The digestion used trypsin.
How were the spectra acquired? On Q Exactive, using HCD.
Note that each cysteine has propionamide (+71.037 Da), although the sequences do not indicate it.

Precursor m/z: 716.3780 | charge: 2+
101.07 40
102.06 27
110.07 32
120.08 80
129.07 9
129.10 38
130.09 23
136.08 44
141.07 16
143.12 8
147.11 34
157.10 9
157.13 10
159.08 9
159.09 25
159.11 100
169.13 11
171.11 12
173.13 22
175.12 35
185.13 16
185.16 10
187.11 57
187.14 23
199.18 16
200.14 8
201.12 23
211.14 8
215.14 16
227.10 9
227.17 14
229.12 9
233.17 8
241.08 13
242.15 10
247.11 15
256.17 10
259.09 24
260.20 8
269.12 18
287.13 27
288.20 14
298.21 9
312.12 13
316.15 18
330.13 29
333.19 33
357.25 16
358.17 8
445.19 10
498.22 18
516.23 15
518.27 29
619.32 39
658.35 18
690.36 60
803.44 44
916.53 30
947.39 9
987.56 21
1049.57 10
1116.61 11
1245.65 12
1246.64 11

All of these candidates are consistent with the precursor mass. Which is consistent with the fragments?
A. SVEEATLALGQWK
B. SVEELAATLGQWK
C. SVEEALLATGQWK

Choice C (SVEEALLATGQWK).

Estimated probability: 0.99
Fragment assignments:
ion	m/z
imm(Q)	101.07
imm(E)	102.06
y1-H2O	129.10
y1-NH3	130.09
internal TG-H2O	141.07
y1	147.11
internal AL-CO	157.13
internal TG	159.08
imm(W)	159.09
a2	159.11
internal AL	185.13
b2	187.11
internal LL-CO	199.18
internal VE-CO	201.12
internal LL	227.17
internal VE	229.12
internal EE-H2O	241.08
internal EE	259.09
internal TGQ-H2O	269.12
internal TGQ	287.13
internal ALL	298.21
internal EEA-H2O	312.12
b3	316.15
internal EEA	330.13
y2	333.19
b4	445.19
b5-H2O	498.22
b5	516.23
y4	518.27
y5	619.32
y6	690.36
y7	803.44
y8	916.53
y9	987.56
y10	1116.61
y11	1245.65